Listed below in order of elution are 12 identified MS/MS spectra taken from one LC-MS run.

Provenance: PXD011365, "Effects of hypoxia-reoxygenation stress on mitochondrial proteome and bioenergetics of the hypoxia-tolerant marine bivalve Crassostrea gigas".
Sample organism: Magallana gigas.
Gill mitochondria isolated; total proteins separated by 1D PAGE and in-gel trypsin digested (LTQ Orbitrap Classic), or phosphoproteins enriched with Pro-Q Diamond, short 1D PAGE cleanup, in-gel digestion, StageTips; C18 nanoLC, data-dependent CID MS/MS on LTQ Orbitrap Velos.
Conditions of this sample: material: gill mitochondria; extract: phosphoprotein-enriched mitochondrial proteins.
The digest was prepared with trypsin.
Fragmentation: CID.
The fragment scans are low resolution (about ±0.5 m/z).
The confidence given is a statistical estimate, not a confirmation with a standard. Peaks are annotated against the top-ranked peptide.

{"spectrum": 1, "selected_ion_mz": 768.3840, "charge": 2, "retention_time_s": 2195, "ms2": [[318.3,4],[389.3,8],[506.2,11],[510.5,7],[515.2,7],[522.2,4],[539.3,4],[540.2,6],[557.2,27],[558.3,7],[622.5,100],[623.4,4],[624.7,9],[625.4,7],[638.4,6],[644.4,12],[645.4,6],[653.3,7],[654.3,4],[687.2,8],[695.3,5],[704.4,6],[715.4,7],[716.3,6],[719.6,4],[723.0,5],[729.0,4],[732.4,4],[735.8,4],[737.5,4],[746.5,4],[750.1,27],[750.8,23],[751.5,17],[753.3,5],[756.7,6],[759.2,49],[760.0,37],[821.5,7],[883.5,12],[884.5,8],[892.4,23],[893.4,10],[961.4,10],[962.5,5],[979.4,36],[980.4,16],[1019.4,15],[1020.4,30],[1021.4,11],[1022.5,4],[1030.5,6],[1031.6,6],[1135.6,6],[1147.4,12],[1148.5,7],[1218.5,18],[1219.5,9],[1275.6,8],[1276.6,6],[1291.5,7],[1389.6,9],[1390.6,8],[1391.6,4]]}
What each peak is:
- y13^2, 622.5
- precursor-H2O^2, 759.2
- b9, 979.4
- y6, 557.2
- b8, 892.4
- b12, 1218.5
- b9 iso1, 980.4
- y10, 883.5
- y7, 644.4
- b11, 1147.4
- b4, 506.2
- b8 iso1, 893.4
- b9-H2O, 961.4
- b14, 1389.6
- b12 iso1, 1219.5
- y4, 389.3
- y10 iso1, 884.5
- b13, 1275.6
- b14 iso1, 1390.6
- b11 iso1, 1148.5
- y6 iso1, 558.3
- a5, 625.4
- b7, 821.5
- b5, 653.3
- y8, 715.4
- y11, 1030.5
- y6-NH3, 540.2
- y7 iso1, 645.4
- b13 iso1, 1276.6
- y3, 318.3
- y6-H2O, 539.3
- b6-H2O, 732.4
Peptide matches:
* YEGRFPAASPAAGNK (0.99)

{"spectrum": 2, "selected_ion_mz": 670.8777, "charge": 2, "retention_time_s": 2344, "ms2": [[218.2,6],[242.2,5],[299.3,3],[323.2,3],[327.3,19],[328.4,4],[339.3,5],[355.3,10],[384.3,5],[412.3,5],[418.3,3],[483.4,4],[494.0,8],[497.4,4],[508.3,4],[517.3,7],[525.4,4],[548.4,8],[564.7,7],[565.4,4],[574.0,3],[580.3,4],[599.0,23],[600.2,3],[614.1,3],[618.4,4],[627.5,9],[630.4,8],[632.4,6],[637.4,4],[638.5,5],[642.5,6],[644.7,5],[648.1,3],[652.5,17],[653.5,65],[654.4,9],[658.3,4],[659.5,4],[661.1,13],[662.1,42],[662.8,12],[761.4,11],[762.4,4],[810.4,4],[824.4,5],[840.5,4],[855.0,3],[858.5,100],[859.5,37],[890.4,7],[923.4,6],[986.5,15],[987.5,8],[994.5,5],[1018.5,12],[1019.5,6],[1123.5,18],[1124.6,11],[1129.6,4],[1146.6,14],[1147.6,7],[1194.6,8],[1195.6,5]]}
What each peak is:
- y8, 858.5
- precursor-H2O^2, 662.1
- y8 iso1, 859.5
- y11^2, 599.0
- a4, 327.3
- b11, 1123.5
- y9, 986.5
- y7, 761.4
- b11 iso1, 1124.6
- b4, 355.3
- y12^2, 627.5
- b12, 1194.6
- y9 iso1, 987.5
- y9^2, 494.0
- y2, 218.2
- y6, 632.4
- b9, 923.4
- b10, 994.5
- b3, 242.2
- b12 iso1, 1195.6
- b6, 580.3
- y8-H2O, 840.5
- b8, 810.4
- b5, 483.4
- y7 iso1, 762.4
- y4, 418.3
Peptide matches:
* SGPIKPETLAEAK (0.99)

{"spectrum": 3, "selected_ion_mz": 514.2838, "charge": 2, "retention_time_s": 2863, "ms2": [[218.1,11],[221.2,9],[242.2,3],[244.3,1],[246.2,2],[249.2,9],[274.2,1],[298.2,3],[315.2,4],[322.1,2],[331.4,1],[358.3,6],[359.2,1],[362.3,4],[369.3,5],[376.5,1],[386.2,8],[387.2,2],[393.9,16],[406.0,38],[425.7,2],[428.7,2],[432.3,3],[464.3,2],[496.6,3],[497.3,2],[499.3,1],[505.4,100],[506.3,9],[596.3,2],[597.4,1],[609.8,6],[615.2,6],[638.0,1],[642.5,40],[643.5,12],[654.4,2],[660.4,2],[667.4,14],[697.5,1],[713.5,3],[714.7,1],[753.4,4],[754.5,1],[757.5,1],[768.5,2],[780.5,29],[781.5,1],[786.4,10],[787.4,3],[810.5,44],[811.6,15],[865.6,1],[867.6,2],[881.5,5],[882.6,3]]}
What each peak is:
- precursor-H2O^2, 505.4
- y8, 810.5
- y6, 642.5
- y8^2, 406.0
- y8 iso1, 811.6
- y6 iso1, 643.5
- b2, 218.1
- b4, 386.2
- a4, 358.3
- b9, 881.5
- b3, 315.2
- y7, 713.5
- b9 iso1, 882.6
- y4, 432.3
- y2-H2O, 242.2
- y9, 867.6
- b4 iso1, 387.2
- y7 iso1, 714.7
Peptide matches:
* C[Carbamidomethyl]GPAPLTAIK (0.99)

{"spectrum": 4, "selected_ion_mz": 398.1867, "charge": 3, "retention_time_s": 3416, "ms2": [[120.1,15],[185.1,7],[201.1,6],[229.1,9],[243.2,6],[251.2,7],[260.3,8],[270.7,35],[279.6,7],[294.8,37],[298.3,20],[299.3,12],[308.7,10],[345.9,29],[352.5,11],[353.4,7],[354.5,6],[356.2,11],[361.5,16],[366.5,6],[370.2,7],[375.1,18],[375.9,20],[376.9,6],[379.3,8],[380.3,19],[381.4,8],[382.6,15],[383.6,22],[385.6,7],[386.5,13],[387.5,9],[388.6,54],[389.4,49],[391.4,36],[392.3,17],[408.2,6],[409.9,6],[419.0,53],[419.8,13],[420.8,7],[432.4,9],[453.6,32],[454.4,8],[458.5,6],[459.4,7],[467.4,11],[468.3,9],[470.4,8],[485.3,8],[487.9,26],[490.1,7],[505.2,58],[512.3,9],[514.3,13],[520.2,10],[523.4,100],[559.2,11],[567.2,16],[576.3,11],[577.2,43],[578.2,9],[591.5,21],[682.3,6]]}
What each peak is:
- y9^2, 523.4
- y7^2, 419.0
- y5, 577.2
- y3, 391.4
- y8^2, 487.9
- imm F, 120.1
- b3, 356.2
- b8^2, 467.4
- b5^2, 308.7
- y4, 520.2
- y5 iso1, 578.2
- b4, 485.3
- y2, 260.3
- b2-H2O, 201.1
Peptide matches:
* FAHEMGEMLK (0.99)

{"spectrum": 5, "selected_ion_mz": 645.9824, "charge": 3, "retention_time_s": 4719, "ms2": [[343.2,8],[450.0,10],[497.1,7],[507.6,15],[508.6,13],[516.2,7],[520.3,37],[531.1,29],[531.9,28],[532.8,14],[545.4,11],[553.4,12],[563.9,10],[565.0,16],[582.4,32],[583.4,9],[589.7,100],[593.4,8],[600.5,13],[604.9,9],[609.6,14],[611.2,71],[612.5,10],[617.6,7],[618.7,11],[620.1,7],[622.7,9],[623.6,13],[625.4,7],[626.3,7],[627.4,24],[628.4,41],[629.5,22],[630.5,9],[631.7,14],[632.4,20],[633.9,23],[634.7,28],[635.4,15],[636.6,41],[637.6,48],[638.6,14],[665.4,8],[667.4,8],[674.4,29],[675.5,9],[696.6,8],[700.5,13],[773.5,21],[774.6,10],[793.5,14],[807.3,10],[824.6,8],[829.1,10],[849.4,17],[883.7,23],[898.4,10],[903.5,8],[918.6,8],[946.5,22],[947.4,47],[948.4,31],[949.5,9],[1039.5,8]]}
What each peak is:
- b10^2, 582.4
- y6, 674.4
- y7, 773.5
- b11^2, 631.7
- y5, 545.4
- b7, 807.3
- y7 iso1, 774.6
- y6 iso1, 675.5
- b12^2, 696.6
- b5, 516.2
Peptide matches:
* NQGSEYQLNEVEPLSTK (0.90)

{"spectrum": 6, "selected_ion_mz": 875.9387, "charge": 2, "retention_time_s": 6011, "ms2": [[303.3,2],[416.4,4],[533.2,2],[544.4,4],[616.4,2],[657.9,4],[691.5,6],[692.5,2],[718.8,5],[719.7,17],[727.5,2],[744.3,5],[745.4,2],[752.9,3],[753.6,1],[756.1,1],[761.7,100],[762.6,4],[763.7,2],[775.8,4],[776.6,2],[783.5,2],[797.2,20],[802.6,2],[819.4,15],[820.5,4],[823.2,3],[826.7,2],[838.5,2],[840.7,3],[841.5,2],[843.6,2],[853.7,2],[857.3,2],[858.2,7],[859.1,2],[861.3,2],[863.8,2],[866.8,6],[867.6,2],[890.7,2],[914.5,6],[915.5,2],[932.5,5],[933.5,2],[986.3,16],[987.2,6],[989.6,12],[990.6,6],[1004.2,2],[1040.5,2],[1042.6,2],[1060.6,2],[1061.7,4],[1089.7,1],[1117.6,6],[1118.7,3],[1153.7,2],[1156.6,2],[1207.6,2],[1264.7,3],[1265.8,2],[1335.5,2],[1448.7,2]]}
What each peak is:
- y12^2, 761.7
- y13^2, 797.2
- b8 or y6, 819.4
- y8, 989.6
- y9, 1117.6
- y5, 691.5
- y8 iso1, 990.6
- b7-H2O, 744.3
- y4, 544.4
- y3, 416.4
- y10, 1264.7
- y9 iso1, 1118.7
- b11, 1207.6
- b10, 1060.6
- y10 iso1, 1265.8
- b12, 1335.5
- b13, 1448.7
- b6-H2O, 616.4
- y5 iso1, 692.5
Peptide matches:
* GTAPC[Carbamidomethyl]FQGIQFQIQR (0.99)

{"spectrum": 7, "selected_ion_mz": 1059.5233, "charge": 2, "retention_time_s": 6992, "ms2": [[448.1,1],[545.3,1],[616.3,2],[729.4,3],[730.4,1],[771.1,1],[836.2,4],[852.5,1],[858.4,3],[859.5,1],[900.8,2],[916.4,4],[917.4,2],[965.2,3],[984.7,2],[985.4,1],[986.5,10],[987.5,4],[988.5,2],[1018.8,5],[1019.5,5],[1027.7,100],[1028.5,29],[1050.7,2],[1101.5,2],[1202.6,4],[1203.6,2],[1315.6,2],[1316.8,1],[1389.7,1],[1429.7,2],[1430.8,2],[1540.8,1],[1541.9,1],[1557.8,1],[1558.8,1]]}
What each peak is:
- y8, 986.5
- y10, 1202.6
- y8 iso1, 987.5
- b7, 916.4
- y14^2, 836.2
- y7, 858.4
- y6, 729.4
- y16^2, 965.2
- precursor-H2O^2, 1050.7
- y12, 1429.7
- y10 iso1, 1203.6
- y12 iso1, 1430.8
- y5, 616.3
- b7 iso1, 917.4
- y9, 1101.5
- b3, 448.1
- y7 iso1, 859.5
- y4, 545.3
- y6 iso1, 730.4
- b11, 1389.7
Peptide matches:
* [Acetyl]-M[Oxidation]EEIQNLTDKELAEQLR (0.99)

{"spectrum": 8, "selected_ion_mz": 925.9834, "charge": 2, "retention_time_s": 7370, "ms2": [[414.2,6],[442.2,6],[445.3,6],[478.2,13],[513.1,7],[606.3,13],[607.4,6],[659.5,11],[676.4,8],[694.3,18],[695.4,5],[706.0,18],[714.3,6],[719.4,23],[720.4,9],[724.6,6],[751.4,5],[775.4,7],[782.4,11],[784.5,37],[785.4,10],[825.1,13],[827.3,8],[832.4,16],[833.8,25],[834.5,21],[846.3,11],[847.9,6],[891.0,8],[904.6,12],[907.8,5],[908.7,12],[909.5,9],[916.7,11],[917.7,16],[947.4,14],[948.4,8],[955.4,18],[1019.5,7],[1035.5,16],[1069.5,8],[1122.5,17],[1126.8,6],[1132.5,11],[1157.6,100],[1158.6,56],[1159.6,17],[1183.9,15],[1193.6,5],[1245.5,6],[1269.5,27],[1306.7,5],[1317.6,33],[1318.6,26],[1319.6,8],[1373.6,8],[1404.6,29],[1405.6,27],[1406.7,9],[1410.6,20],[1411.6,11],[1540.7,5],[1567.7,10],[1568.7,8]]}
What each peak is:
- y10, 1157.6
- y10 iso1, 1158.6
- y13^2, 784.5
- y11, 1317.6
- y12, 1404.6
- y12 iso1, 1405.6
- y11 iso1, 1318.6
- y14^2, 833.8
- y6, 719.4
- b6, 694.3
- y7, 832.4
- y8, 947.4
- y4, 478.2
- y5, 606.3
- b10, 1132.5
- y11^2, 659.5
- y13, 1567.7
- y6 iso1, 720.4
- y8 iso1, 948.4
- y13 iso1, 1568.7
- b6-H2O, 676.4
- b12, 1373.6
- y13-H2O^2, 775.4
- b9, 1019.5
- y5 iso1, 607.4
- b11, 1245.5
- b6 iso1, 695.4
Peptide matches:
* IAVYSC[Carbamidomethyl]PLDILQTETK (0.99)

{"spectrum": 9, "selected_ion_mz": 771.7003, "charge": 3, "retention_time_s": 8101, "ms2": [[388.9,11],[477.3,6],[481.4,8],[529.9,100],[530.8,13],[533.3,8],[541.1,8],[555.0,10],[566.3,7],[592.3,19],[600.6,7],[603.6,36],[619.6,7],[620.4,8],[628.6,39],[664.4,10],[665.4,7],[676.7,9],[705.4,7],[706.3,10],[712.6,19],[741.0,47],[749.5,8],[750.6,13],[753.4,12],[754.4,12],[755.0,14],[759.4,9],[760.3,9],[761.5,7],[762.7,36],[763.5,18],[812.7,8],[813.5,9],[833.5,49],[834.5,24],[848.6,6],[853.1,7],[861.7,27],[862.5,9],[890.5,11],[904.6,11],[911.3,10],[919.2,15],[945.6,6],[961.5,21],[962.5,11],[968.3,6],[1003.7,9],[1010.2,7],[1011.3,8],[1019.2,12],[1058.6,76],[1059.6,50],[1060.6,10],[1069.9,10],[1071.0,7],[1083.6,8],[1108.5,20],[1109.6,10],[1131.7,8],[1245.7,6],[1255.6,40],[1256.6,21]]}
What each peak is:
- y10^2, 529.9
- y10, 1058.6
- y10 iso1, 1059.6
- y7, 833.5
- b14^2, 741.0
- b11, 1255.6
- b11^2, 628.6
- y11^2, 603.6
- y16^2, 861.7
- y7 iso1, 834.5
- b9 or y9, 961.5
- b11 iso1, 1256.6
- b10, 1108.5
- b5, 592.3
- y13^2, 712.6
- y17^2, 919.2
- y19^2, 1019.2
- b8, 890.5
- y8, 904.6
- y6^2 or b7^2, 388.9
- b10^2, 555.0
- b20^2, 1069.9
- b10 iso1, 1109.6
- b12^2 or y12^2, 676.7
- y6-NH3 or b7-NH3, 759.4
- y9^2 or b9^2, 481.4
- b13^2, 705.4
- y19-H2O^2, 1010.2
- y4, 566.3
- b4, 477.3
Peptide matches:
* IYAEDPSNAFM[Oxidation]PGAGPLDYLR (0.99)

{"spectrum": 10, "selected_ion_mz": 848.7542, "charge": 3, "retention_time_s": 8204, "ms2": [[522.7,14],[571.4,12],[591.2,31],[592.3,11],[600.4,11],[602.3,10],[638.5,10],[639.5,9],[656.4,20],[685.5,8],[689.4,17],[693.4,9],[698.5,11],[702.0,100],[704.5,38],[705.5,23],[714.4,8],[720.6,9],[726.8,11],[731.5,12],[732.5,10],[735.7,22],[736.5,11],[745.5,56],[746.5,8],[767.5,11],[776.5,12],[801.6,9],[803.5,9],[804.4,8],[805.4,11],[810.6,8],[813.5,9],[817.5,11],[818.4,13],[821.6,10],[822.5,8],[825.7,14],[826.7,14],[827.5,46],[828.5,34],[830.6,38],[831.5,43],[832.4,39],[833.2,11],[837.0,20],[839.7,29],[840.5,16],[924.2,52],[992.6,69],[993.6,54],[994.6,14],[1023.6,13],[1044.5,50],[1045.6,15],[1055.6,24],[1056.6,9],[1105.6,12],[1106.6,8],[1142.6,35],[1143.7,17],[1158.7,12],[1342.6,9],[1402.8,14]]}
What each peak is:
- y13^2, 702.0
- y14^2, 745.5
- y17^2, 924.2
- y10, 1044.5
- b8-H2O, 827.5
- b11, 1142.6
- b10, 1055.6
- y7, 689.4
- b11 iso1, 1143.7
- y10 iso1, 1045.6
- y13, 1402.8
- y8, 818.4
- y19^2, 1023.6
- y11, 1158.7
- b7, 698.5
- y6, 602.3
- b10 iso1, 1056.6
Peptide matches:
* GLSLQQAFPLSPFNPEESGANANR (0.90)

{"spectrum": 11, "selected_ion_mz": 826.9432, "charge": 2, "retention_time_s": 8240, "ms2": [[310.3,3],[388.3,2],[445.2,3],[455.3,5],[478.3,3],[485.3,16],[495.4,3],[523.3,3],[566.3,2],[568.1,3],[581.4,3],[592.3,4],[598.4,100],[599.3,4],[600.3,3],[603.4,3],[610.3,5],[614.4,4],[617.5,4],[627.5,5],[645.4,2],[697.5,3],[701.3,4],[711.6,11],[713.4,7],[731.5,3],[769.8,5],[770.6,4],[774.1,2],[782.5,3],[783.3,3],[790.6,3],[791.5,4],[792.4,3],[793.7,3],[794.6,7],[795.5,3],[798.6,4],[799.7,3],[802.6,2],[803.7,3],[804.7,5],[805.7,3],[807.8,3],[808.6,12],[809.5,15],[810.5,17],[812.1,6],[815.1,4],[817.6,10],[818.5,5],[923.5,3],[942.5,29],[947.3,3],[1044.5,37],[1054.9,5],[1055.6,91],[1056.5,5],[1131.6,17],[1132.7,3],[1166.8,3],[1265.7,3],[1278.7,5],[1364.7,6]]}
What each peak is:
- y5, 598.4
- b10, 1055.6
- b9, 942.5
- y6, 711.6
- precursor-H2O^2, 817.6
- b13, 1364.7
- b10 iso1, 1056.5
- y5 iso1, 599.3
- b7, 701.3
- y5-NH3, 581.4
- b12, 1265.7
- y3, 388.3
Peptide matches:
* [Acetyl]-AGNVGMEQLIPIVNR (0.90)

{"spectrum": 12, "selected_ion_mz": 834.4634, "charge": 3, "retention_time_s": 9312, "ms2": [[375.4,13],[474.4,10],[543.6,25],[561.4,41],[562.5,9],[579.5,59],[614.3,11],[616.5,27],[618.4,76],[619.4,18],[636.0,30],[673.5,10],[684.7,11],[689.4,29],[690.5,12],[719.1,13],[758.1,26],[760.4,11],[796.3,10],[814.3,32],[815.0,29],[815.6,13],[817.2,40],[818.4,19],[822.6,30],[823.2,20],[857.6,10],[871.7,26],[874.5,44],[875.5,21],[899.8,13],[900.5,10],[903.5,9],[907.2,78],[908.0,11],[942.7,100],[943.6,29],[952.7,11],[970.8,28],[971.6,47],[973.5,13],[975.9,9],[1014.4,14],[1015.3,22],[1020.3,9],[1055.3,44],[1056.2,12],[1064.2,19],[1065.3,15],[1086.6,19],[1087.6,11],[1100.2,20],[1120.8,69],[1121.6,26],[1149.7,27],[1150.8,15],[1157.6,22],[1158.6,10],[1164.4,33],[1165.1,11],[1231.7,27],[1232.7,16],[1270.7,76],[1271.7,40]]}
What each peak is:
- b19^2, 942.7
- b18^2, 907.2
- b12, 1270.7
- y6, 618.4
- b23^2, 1120.8
- b11^2, 579.5
- y10, 874.5
- b22-H2O^2, 1055.3
- y5, 561.4
- b12 iso1, 1271.7
- b24^2, 1164.4
- b15^2 or b7-NH3, 814.3
- b12^2, 636.0
- y7, 689.4
- y13, 1231.7
- y13^2, 616.5
- y19^2 or b17^2, 871.7
- b14^2, 758.1
- b11, 1157.6
- y10 iso1, 875.5
- b10, 1086.6
- b22^2, 1064.2
- y6 iso1, 619.4
- y13 iso1, 1232.7
- y3, 375.4
- b9, 973.5
- y7 iso1, 690.5
- b6 or y8, 760.4
- b10 iso1, 1087.6
- b13^2, 684.7
- b11 iso1, 1158.6
- y4, 474.4
- y5 iso1, 562.5
Peptide matches:
* [Acetyl]-SEYLKPAAAIALPFLGGAAGSVISR (0.99)